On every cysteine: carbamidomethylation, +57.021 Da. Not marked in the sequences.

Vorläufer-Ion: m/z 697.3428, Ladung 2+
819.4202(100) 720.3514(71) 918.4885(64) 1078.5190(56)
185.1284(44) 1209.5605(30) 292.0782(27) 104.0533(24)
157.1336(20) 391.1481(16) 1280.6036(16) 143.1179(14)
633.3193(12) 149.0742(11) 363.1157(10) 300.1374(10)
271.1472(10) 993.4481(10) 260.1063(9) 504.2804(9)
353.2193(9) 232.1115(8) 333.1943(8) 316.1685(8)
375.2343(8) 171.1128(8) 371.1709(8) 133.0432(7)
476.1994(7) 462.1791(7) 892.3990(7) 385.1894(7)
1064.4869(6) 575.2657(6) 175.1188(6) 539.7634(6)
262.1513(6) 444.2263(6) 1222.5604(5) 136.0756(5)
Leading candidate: IAMCVVSEELSR
Probability correct: 0.99
Elemental formula: C57H100N16O20S2; Theoretical neutral mass: 1392.6741 Da; Explained intensity: 81%; Order taken from the database: none
Identified fragments:
104.0533,imm. M
133.0432,imm. C(cam)
157.1336,a2
175.1188,y1
185.1284,b2
232.1115,internal CV-CO
260.1063,internal CV
262.1513,y2
292.0782,internal MC
316.1685,b3
363.1157,internal AMC
375.2343,y3
391.1481,internal MCV
476.1994,b4
504.2804,y4
539.7634,y9²⁺
575.2657,b5
633.3193,y5
720.3514,y6
819.4202,y7
918.4885,y8
1078.5190,y9
1209.5605,y10
1280.6036,y11

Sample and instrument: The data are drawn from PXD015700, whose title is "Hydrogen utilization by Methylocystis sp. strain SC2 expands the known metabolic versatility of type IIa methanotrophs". The analysed material came from Methylocystis hydrogenophila. The study tests whether the type IIa methanotroph Methylocystis sp. strain SC2 can use hydrogen together with methane to raise biomass and protein yield. Cultures were grown at different CH4/O2 ratios with or without added H2, and their proteomes were compared by label-free proteomics. Recorded for this sample: strain: SC2; material: cells. The sample was digested using trypsin. Mass spectrometer used: Q Exactive.